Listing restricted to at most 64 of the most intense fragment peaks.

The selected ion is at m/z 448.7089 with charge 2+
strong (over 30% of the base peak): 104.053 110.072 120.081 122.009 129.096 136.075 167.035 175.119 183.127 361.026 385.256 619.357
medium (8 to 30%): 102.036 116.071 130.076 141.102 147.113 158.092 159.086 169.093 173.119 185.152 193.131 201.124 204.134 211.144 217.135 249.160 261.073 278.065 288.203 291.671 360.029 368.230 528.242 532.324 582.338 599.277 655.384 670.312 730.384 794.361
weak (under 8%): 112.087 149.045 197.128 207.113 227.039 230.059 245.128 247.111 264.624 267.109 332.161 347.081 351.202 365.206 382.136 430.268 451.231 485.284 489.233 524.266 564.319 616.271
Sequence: C[+45.9877]QSFPIR, very strong, 99%
Chemical formula: C38H61N11O10S2; Theoretical neutral mass: 895.4044 Da; Mass error: -1.3 ppm; Matched intensity: 37%; Bond coverage: 5 of 6; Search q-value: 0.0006; Source protein: Integrin subunit alpha D (ITGAD, A0A8V0Z045); Protein positions: 860-866
Fragment ions: 619.357 y5, 120.081 immonium F, 175.119 y1, 385.256 y3, 122.009 a1, 368.230 y3-NH3, 730.384 y6-NH3, 532.324 y4, 278.065 b2, 158.092 y1-NH3, 288.203 y2, 112.087 immonium R-NH3, 365.206 y6-H2O++, 347.081 b3-H2O, 332.161 internal SFP

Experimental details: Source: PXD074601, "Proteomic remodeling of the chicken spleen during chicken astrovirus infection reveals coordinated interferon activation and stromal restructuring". The sample was sourced from Gallus gallus. Protease for the digest: trypsin. Acquired on Q Exactive.